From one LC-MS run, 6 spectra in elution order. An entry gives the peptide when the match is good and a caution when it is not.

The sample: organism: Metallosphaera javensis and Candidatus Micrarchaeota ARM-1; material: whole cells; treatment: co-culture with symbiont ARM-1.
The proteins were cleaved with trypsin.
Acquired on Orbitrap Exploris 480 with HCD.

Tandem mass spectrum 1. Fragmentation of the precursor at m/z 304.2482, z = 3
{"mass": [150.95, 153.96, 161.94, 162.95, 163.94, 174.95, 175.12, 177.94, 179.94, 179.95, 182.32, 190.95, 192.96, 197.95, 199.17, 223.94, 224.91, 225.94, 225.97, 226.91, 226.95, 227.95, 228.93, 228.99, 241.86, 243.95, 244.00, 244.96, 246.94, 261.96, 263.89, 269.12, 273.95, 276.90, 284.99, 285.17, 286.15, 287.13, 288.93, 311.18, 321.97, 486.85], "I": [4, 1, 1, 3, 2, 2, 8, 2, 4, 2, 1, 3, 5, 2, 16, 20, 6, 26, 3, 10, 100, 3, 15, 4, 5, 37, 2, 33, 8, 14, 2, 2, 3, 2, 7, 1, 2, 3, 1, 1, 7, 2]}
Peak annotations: -
Proposed peptide: unknown

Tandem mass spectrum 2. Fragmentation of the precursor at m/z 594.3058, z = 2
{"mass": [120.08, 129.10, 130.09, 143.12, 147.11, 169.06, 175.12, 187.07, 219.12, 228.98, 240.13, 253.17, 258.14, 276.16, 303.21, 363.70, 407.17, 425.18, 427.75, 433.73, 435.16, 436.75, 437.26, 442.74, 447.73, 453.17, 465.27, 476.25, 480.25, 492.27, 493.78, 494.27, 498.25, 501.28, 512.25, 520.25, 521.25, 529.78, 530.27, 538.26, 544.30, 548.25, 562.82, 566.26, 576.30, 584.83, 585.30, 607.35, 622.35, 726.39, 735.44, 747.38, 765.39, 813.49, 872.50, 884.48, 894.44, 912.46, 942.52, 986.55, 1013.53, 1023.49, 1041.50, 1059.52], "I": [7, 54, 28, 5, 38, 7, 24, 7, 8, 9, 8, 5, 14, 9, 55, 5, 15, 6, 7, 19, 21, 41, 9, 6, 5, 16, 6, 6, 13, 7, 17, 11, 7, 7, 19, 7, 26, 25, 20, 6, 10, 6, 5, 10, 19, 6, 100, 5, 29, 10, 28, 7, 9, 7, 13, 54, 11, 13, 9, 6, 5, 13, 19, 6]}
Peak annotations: 120.08 (immonium F); 129.10 (y1-H2O); 130.09 (y1-NH3); 147.11 (y1); 258.14 (y2-H2O); 276.16 (y2); 447.73 (b8-H2O(2+)); 480.25 (y4); 494.27 (y8(2+)); 512.25 (b9-H2O(2+)); 521.25 (b9(2+)); 529.78 (y9(2+)); 585.30 (precursor-H2O(2+)); 747.38 (b7-H2O); 765.39 (b7); 894.44 (b8-H2O); 912.46 (b8); 1023.49 (b9-H2O); 1041.50 (b9)
Proposed peptide: EAEHIKGFEK - 0.85
Elemental formula: C53H82N14O17; Calculated mass: 1186.5982 Da; Mass error: -1.0 ppm; Order not fixed by the main ion series: E3-K6

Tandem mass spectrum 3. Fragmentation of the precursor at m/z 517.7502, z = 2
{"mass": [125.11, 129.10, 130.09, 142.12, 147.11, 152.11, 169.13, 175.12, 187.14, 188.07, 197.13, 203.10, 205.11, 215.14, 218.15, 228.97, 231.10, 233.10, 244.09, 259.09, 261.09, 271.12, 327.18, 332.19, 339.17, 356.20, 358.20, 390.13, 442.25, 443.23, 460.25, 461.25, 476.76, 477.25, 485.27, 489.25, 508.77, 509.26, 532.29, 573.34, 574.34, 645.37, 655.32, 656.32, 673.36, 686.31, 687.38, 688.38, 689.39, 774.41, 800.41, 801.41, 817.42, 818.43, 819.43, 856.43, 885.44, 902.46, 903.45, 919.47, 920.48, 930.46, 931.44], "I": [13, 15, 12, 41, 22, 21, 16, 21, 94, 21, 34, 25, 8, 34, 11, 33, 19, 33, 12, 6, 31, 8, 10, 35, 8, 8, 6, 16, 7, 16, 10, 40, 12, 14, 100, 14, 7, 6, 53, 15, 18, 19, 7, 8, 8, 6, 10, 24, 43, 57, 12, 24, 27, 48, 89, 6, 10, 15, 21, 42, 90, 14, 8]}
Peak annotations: 175.12 (y1); 233.10 (a2); 261.09 (b2); 390.13 (b3); 461.25 (y4); 532.29 (y5); 645.37 (y6); 774.41 (y7); 885.44 (y8-H2O); 903.45 (y8)
Proposed peptide: MEEIAGQTR - 0.95
Elemental formula: C41H71N13O16S; Calculated mass: 1033.4862 Da; Mass error: -0.4 ppm; Order not fixed by the main ion series: G6-T8

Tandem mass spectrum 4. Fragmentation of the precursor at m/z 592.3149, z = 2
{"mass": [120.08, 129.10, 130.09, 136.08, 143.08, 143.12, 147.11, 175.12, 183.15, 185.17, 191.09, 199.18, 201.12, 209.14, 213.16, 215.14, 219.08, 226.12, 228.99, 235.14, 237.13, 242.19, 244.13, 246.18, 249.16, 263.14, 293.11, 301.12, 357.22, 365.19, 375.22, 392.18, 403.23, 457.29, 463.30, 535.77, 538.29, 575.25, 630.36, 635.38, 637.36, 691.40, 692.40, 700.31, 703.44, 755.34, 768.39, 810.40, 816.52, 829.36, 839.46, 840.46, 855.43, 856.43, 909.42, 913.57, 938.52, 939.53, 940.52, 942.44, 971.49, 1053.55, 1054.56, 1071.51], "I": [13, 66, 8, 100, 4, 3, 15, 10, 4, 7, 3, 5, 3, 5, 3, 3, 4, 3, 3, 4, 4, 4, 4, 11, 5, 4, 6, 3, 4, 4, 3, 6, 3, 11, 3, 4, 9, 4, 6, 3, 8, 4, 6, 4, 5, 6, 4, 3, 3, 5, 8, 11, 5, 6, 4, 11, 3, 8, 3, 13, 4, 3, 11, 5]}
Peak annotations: 120.08 (immonium F); 129.10 (y1-H2O); 130.09 (y1-NH3); 147.11 (y1); 242.19 (b2); 365.19 (y3); 535.77 (y9(2+)); 700.31 (y6); 829.36 (y7); 942.44 (y8)
Proposed peptide: LKLEGFMMSK - 0.90
Elemental formula: C53H90N12O14S2; Calculated mass: 1182.6141 Da; Mass error: +1.0 ppm; Order not fixed by the main ion series: G5-M7, M8-S9
Probably co-isolated: KYDQGYYSMVYEVK/3 at m/z 591.61, with 246.18 (y2); 375.22 (y3); 538.29 (y4); 637.36 (y5); 755.34 (b6); 855.43 (y7)

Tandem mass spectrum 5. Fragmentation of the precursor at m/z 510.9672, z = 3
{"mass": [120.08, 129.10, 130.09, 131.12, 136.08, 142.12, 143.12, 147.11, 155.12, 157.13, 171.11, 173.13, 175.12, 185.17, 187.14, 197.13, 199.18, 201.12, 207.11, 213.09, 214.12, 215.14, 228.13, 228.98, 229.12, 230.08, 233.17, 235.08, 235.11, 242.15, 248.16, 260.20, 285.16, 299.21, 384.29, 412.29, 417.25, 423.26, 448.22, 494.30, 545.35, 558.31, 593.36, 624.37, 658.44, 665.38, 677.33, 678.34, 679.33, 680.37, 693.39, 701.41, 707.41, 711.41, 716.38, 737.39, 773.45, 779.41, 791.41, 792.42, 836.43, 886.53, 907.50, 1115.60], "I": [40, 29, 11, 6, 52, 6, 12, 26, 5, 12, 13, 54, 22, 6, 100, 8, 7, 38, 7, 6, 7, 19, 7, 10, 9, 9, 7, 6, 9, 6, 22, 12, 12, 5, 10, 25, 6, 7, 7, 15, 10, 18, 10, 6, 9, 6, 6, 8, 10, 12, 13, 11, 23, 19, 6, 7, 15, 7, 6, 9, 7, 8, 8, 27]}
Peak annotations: -
Proposed peptide: not identified

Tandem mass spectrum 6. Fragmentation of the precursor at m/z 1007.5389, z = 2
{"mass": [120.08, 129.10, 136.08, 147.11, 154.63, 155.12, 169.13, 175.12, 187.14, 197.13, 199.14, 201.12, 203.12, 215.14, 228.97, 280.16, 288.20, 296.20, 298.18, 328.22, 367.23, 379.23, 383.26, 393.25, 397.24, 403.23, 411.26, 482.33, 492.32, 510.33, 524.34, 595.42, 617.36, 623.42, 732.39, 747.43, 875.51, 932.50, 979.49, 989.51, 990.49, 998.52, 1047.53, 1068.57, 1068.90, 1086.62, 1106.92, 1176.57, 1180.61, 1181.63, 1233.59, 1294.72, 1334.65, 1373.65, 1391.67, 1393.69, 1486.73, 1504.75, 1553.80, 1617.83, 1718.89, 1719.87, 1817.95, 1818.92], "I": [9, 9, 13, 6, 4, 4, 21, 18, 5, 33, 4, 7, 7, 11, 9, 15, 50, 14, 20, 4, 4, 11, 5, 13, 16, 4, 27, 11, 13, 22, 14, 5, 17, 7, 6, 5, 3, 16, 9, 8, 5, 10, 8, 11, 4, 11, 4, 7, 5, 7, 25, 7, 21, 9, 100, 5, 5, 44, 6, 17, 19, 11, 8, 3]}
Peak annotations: -
Proposed peptide: unassigned